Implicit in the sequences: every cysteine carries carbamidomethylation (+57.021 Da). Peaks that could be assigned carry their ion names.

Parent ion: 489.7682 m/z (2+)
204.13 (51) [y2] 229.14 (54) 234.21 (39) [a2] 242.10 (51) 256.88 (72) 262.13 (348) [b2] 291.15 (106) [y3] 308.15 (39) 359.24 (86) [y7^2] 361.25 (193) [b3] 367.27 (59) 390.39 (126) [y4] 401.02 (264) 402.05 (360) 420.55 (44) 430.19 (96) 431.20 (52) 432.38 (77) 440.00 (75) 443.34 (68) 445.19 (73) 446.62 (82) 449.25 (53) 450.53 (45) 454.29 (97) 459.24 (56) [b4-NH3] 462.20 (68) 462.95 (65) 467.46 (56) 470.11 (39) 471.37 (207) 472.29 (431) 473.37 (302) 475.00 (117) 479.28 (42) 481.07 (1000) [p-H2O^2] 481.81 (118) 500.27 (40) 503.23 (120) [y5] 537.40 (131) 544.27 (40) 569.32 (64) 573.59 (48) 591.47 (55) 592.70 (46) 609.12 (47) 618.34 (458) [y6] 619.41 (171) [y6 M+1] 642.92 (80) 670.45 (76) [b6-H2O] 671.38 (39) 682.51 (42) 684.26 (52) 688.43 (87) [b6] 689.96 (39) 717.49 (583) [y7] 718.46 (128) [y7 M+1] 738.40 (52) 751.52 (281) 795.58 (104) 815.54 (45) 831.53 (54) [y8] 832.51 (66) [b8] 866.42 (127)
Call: FNVDLVSGK
Conf.: high
PTMs: none; Elemental formula: C44H71N11O14; Bonds covered: 8 of 8; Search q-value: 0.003

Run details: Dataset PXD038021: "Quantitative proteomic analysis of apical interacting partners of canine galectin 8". Sample from Canis lupus familiaris. The sample: treatment: GST-galectin 8 pull-down; extract: apical biotinylation and two-step affinity purification. The digestion used trypsin. Which instrument and fragmentation? LTQ Orbitrap Elite and CID. Fragment m/z values are accurate only to about 0.5.